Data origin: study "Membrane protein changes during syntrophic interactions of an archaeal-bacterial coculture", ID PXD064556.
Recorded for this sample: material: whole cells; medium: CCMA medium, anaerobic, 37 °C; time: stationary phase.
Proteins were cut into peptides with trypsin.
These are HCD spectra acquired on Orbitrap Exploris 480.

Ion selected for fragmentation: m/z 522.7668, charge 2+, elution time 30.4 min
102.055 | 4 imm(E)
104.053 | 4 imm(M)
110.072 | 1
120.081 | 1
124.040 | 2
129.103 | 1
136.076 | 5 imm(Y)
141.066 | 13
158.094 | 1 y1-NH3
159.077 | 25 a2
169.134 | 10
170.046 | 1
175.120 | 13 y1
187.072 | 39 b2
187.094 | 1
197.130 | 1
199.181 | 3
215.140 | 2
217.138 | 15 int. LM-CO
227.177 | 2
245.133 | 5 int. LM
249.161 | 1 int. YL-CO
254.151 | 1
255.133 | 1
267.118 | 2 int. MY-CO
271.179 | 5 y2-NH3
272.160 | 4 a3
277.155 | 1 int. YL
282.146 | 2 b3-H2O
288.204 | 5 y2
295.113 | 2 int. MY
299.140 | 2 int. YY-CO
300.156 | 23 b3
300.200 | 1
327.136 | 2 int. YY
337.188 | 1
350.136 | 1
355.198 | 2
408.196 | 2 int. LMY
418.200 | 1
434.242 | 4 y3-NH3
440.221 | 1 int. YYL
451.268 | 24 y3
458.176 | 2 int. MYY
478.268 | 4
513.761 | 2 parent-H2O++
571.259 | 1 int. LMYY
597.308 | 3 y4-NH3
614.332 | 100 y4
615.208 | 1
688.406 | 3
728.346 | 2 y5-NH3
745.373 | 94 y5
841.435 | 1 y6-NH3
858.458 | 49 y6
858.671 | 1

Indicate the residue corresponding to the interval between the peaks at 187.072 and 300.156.
A difference of 113.084 is observed; it matches leucine or isoleucine (L/I), residue mass 113.084.

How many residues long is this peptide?
It contains 8 residues.

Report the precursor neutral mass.
That works out to 1043.519 Da: (m/z − 1.00728) × 2.

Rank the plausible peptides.
1. GELMYYLR: 0.99

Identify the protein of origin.
Carbon monoxide-induced hydrogenase CooH, putative (DVU_2291, Q729Q8, Nitratidesulfovibrio vulgaris), residues 308 to 315.

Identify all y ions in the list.
y1, y2, y3, y4, y5 and y6.

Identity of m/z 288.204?
The annotation at m/z 288.204 is y2, which stands for the last 2 residues (LR), charge 1+.

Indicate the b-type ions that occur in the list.
b2 and b3.